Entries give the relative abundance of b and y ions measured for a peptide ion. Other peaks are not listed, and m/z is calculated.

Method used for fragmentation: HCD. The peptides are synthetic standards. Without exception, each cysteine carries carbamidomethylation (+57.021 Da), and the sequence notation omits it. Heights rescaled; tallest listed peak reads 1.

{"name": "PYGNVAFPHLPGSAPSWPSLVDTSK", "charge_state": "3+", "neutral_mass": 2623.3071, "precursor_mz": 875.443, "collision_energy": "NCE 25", "ms2": [[147.113, 0.121, "y1"], [261.123, 0.202, "b2"], [432.188, 0.217, "b4"], [492.240, 0.586, "b9++"], [531.256, 0.203, "b5"], [548.782, 0.424, "b10++"], [549.288, 0.317, "y5"], [602.293, 0.105, "b6"], [608.814, 0.344, "y11++"], [669.336, 0.103, "b13++"], [704.854, 0.390, "b14++"], [749.362, 0.275, "b7"], [753.380, 0.123, "b15++"], [764.886, 1.000, "y15++"], [846.457, 0.657, "y8"], [889.936, 0.207, "b17++"], [938.484, 0.461, "y18++"], [983.473, 0.250, "b9"], [1012.018, 0.185, "y19++"], [1032.536, 0.155, "y9"], [1047.536, 0.308, "y20++"], [1096.557, 0.524, "b10"], [1182.603, 0.431, "y23++"], [1216.621, 0.533, "y11"], [1528.764, 0.439, "y15"]]}

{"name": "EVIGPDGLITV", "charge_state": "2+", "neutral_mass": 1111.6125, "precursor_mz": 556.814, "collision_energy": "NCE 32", "ms2": [[118.086, 0.398, "y1"], [219.134, 1.000, "y2"], [229.118, 0.276, "b2"], [668.325, 0.219, "b7"], [781.409, 0.352, "b8"], [894.493, 0.129, "b9"]]}

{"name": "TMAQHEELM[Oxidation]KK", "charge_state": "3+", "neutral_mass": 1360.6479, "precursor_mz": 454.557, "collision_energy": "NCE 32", "ms2": [[147.113, 0.628, "y1"], [233.095, 0.159, "b2"], [275.208, 0.323, "y2"], [422.243, 0.065, "y3"], [465.739, 0.562, "y7++"], [529.769, 0.046, "y8++"], [535.327, 0.053, "y4"], [565.287, 1.000, "y9++"], [630.807, 0.786, "y10++"], [664.370, 0.125, "y5"], [793.412, 0.282, "y6"], [930.471, 0.251, "y7"]]}

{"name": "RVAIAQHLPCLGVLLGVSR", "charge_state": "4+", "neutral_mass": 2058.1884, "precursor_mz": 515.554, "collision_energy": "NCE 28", "ms2": [[175.119, 0.068, "y1"], [262.151, 0.056, "y2"], [266.166, 0.080, "y5++"], [322.708, 0.042, "y6++"], [361.219, 0.103, "y3"], [382.878, 0.036, "b10+++"], [418.241, 0.967, "y4"], [439.580, 0.036, "b12+++"], [445.272, 0.129, "b8++"], [493.798, 0.044, "b9++"], [531.325, 0.603, "y5"], [573.814, 0.298, "b10++"], [630.356, 0.110, "b11++"], [644.409, 0.232, "y6"], [658.866, 1.000, "b12++"], [708.401, 0.778, "b13++"], [764.943, 0.229, "b14++"], [776.453, 0.053, "b7"], [889.537, 0.247, "b8"], [899.530, 0.053, "b17++"]]}

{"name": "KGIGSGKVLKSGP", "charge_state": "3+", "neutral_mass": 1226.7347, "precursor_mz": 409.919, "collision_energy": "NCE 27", "ms2": [[116.071, 0.336, "y1"], [173.092, 0.155, "y2"], [186.124, 0.144, "b2"], [251.155, 0.010, "y5++"], [260.124, 0.115, "y3"], [299.208, 0.052, "b3"], [300.689, 0.121, "y6++"], [314.692, 0.047, "b7++"], [356.229, 0.075, "b4"], [364.227, 0.150, "b8++"], [364.737, 0.085, "y7++"], [388.219, 0.312, "y4"], [393.248, 0.034, "y8++"], [420.769, 0.026, "b9++"], [436.764, 0.045, "y9++"], [443.261, 0.069, "b5"], [465.274, 0.241, "y10++"], [484.816, 0.048, "b10++"], [500.283, 0.187, "b6"], [501.303, 0.755, "y5"], [521.816, 0.144, "y11++"], [528.332, 0.028, "b11++"], [550.327, 1.000, "y12++"], [556.843, 0.099, "b12++"], [600.372, 0.351, "y6"], [628.378, 0.220, "b7"], [727.446, 0.012, "b8"], [728.466, 0.018, "y7"], [785.488, 0.022, "y8"], [840.530, 0.030, "b9"], [872.520, 0.010, "y9"], [929.541, 0.060, "y10"]]}

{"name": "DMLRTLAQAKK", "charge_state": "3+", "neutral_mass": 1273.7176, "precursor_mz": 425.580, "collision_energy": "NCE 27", "ms2": [[147.113, 0.139, "y1"], [237.655, 0.023, "y4++"], [247.075, 0.106, "b2"], [258.634, 0.015, "b4++"], [273.174, 0.064, "y5++"], [275.208, 0.053, "y2"], [309.157, 0.042, "b5++"], [346.245, 0.092, "y3"], [365.699, 0.026, "b6++"], [401.218, 0.018, "b7++"], [458.290, 0.157, "y8++"], [465.247, 0.011, "b8++"], [474.303, 0.120, "y4"], [514.832, 1.000, "y9++"], [516.260, 0.041, "b4"], [545.341, 0.248, "y5"], [580.353, 0.088, "y10++"], [617.308, 0.140, "b5"], [658.425, 0.019, "y6"], [730.392, 0.121, "b6"], [759.472, 0.022, "y7"], [801.429, 0.060, "b7"], [1000.524, 0.010, "b9"]]}

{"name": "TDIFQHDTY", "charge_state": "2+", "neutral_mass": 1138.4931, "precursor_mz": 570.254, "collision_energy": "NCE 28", "ms2": [[182.081, 0.395, "y1"], [217.082, 0.979, "b2"], [283.129, 0.093, "y2"], [330.166, 0.318, "b3"], [371.680, 0.020, "b6++"], [398.156, 0.012, "y3"], [405.674, 0.025, "y6++"], [429.193, 0.037, "b7++"], [462.217, 0.151, "y7++"], [477.234, 0.040, "b4"], [479.717, 0.055, "b8++"], [535.215, 0.536, "y4"], [605.293, 0.018, "b5"], [663.273, 0.227, "y5"], [742.352, 0.204, "b6"], [810.342, 1.000, "y6"], [857.379, 0.173, "b7"], [923.426, 0.651, "y7"], [958.427, 0.250, "b8"], [1038.453, 0.186, "y8"]]}

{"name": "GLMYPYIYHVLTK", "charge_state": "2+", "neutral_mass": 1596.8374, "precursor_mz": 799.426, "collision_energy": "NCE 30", "ms2": [[147.113, 0.045, "y1"], [171.113, 0.142, "b2"], [248.160, 0.075, "y2"], [302.153, 0.589, "b3"], [361.245, 0.056, "y3"], [460.313, 0.063, "y4"], [465.217, 0.033, "b4"], [518.795, 0.032, "y8++"], [562.269, 0.016, "b5"], [567.321, 0.445, "y9++"], [597.372, 0.105, "y5"], [648.853, 0.161, "y10++"], [714.373, 0.019, "y11++"], [760.435, 0.191, "y6"], [838.417, 0.014, "b7"], [873.519, 0.128, "y7"], [1036.583, 0.119, "y8"], [1133.635, 1.000, "y9"], [1138.539, 0.005, "b9"], [1237.607, 0.006, "b10"], [1296.699, 0.105, "y10"], [1350.692, 0.009, "b11"], [1427.739, 0.022, "y11"]]}

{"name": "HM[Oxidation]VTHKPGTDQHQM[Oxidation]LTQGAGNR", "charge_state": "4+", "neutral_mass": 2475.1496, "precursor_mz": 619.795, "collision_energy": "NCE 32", "ms2": [[175.119, 0.040, "y1"], [285.102, 0.064, "b2"], [346.183, 0.050, "y3"], [352.178, 0.049, "y7++"], [375.689, 0.853, "b6++"], [474.242, 0.380, "y5"], [505.237, 0.050, "b13+++"], [554.249, 0.129, "b14+++"], [576.269, 0.405, "y16+++"], [602.300, 0.341, "y6"], [622.277, 0.174, "b5"], [678.826, 0.085, "y12++"], [693.323, 0.153, "b12++"], [703.348, 0.310, "y7"], [750.372, 0.188, "b6"], [815.374, 0.086, "y15++"], [863.900, 1.000, "y16++"], [963.468, 0.073, "y9"]]}